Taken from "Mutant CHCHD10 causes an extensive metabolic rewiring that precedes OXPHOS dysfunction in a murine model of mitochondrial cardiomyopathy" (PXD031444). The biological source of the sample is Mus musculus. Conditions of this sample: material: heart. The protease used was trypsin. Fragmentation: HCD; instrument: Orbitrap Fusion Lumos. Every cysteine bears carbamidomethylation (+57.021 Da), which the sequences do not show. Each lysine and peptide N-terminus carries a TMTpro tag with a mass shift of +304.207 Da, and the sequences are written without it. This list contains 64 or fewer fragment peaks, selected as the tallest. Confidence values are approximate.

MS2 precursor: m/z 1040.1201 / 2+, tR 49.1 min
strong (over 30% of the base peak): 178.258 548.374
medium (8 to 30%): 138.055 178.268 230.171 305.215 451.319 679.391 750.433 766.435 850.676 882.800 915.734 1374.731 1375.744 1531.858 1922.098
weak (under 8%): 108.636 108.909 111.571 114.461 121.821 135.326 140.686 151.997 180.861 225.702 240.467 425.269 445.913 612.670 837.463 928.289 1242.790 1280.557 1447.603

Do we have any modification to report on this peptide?
No, none to report.

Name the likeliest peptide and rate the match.
SSSIASFKDPK - 99%

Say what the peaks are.
305.215: cleaved tag, 451.319: y1+, 548.374: y2+, 679.391: b4+, 750.433: b5+, 766.435: b9++, 837.463: b6+, 1531.858: b9+

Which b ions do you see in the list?
b4, b5, b6 and b9.

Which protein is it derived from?
Plastin-2 (Lcp1, Q61233), residues 535 to 545.

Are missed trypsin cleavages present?
The enzyme failed to cut after K8, giving a count of 1.